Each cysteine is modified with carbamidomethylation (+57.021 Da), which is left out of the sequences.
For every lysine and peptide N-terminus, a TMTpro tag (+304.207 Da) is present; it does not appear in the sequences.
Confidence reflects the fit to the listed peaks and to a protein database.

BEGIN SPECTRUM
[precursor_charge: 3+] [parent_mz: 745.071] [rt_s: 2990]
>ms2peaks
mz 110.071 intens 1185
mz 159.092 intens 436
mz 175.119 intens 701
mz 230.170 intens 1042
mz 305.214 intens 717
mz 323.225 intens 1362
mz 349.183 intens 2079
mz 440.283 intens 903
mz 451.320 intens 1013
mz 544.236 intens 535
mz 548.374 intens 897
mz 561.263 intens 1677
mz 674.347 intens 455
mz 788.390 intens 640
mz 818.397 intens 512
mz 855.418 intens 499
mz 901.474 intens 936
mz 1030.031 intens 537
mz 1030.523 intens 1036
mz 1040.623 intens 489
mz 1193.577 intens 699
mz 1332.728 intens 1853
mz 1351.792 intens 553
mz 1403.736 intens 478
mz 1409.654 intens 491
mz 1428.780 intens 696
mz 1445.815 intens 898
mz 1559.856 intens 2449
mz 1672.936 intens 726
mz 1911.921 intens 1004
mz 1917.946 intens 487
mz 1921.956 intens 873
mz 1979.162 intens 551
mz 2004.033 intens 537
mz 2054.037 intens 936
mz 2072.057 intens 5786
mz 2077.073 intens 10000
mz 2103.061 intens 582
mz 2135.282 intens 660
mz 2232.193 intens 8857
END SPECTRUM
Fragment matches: {"y1 +R": 175.119, "y3 +SS": 349.183, "y5 +PD": 561.263, "y6 +I": 674.347, "y7 +N": 788.390, "y8 +L": 901.474, "y9 +E": 1030.523, "y10 +Y": 1193.577, "y12 +SE": 1409.654, "b4": 1040.623, "b6 +YE": 1332.728, "b7 +L": 1445.815, "b8 +N": 1559.856, "b9 +I": 1672.936, "y5-NH3": 544.236, "b7-NH3": 1428.780, "whole tag": 305.214}
Best candidate: SKSEYELNIPDSSR
Confidence in the match: 0.99
Modified residues: only the fixed ones
Molecular formula: C84[13C]14H159N21[15N]4O33
Calculated monoisotopic mass: 2232.1883 Da
Matched intensity: 30%
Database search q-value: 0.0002
Source protein: Serine/threonine-protein kinase N2 (Pkn2, O08874)
Location: 621-634
Taxon: Rattus norvegicus
Order not fixed by the main ion series: S1-K2, S3-E4, P10-D11

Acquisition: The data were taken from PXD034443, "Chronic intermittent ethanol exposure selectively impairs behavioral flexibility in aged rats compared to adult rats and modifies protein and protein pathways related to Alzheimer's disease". organism=Rattus norvegicus. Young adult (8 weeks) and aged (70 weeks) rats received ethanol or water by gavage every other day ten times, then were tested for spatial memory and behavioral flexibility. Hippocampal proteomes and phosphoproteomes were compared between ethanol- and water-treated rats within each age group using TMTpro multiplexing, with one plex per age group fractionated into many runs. Sample details: material: hippocampus; time: young adult (8 weeks old at start); tmt mix: ethanol gavage and water gavage rats; fraction: 23. Digestion enzyme: trypsin. Recorded on Q Exactive HF.